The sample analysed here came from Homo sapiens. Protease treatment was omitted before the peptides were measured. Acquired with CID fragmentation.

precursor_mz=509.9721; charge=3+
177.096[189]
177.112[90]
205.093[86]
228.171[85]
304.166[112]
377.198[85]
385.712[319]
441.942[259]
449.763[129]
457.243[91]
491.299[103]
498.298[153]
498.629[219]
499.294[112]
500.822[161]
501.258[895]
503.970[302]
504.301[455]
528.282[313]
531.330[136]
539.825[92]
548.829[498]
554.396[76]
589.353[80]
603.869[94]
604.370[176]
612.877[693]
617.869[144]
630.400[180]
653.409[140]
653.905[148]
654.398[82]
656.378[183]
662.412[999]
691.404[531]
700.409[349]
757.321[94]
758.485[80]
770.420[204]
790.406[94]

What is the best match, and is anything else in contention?
GFVKVVKNKAYFK
Match confidence: almost certain, 99%

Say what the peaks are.
y3 = 457.243, y4 = 528.282, y5 = 656.378, y6 = 770.420, y6++ = 385.712, y7++ = 449.763, y8++ = 499.294, y9++ = 548.829, y10++ = 612.877, y11++ = 662.412, y11+++ = 441.942, b3 = 304.166, b5 = 531.330, b6 = 630.400, b7 = 758.485, b9++ = 500.822, b11++ = 617.869, b12++ = 691.404, y6-NH3++ = 377.198, y10-NH3++ = 604.370, y11-NH3++ = 653.905, prec-H2O+++ = 503.970, prec-NH3+++ = 504.301, VK internal = 228.171